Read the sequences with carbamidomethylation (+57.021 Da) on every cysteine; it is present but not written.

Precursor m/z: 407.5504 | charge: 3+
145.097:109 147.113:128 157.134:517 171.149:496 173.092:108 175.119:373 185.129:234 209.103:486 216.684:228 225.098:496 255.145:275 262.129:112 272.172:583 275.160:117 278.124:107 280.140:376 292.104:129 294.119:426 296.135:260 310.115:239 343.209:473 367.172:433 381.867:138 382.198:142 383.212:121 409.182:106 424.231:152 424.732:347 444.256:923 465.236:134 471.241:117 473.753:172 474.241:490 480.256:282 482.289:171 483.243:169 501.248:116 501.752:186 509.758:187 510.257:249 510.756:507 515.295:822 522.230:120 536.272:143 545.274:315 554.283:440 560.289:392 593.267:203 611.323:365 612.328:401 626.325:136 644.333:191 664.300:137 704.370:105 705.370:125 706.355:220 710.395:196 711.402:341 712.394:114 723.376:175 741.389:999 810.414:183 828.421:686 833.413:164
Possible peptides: {"LAAHSPEATAPR": "almost certain"}
Chemical formula: C52H85N17O17
Monoisotopic mass: 1219.6309 Da
Precursor error: -1.3 ppm
Share of listed intensity explained: 60%
Backbone bonds with an ion: 11 of 11
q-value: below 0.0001
Measured neutral mass: 1219.629 Da
Stretches of unproven order: none
Ions assigned:
145.097 109 internal-AT-CO
147.113 128 ?
157.134 517 a2
171.149 496 ?
173.092 108 internal-AT
175.119 373 y1
185.129 234 b2
209.103 486 internal-AH
216.684 228 ?
225.098 496 internal-HS
255.145 275 y2-NH3
262.129 112 ?
272.172 583 y2
275.160 117 ?
278.124 107 internal-AHS-H2O
280.140 376 internal-AAH
292.104 129 ?
294.119 426 ?
296.135 260 internal-AHS
310.115 239 ?
343.209 473 y3
367.172 433 internal-AAHS
381.867 138 ?
382.198 142 ?
383.212 121 ?
409.182 106 ?
424.231 152 ?
424.732 347 ?
444.256 923 y4
465.236 134 ?
471.241 117 ?
473.753 172 ?
474.241 490 y9-H2O^2+
480.256 282 b5
482.289 171 ?
483.243 169 y9^2+
501.248 116 ?
501.752 186 ?
509.758 187 y10-H2O^2+
510.257 249 ?
510.756 507 ?
515.295 822 y5
522.230 120 ?
536.272 143 ?
545.274 315 y11-H2O^2+
554.283 440 y11^2+
560.289 392 ?
593.267 203 ?
611.323 365 ?
612.328 401 ?
626.325 136 y6-H2O
644.333 191 y6
664.300 137 ?
704.370 105 ?
705.370 125 ?
706.355 220 b7
710.395 196 ?
711.402 341 ?
712.394 114 ?
723.376 175 y7-H2O
741.389 999 y7
810.414 183 y8-H2O
828.421 686 y8
833.413 164 ?

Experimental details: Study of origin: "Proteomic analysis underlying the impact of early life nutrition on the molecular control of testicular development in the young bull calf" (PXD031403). Species sampled: Bos taurus. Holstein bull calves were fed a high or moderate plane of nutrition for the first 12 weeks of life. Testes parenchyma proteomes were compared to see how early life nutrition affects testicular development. Sample conditions: material: testes parenchyma. Peptides were generated by digestion with trypsin. The mass spectrometer used was Q Exactive, with HCD as the fragmentation method.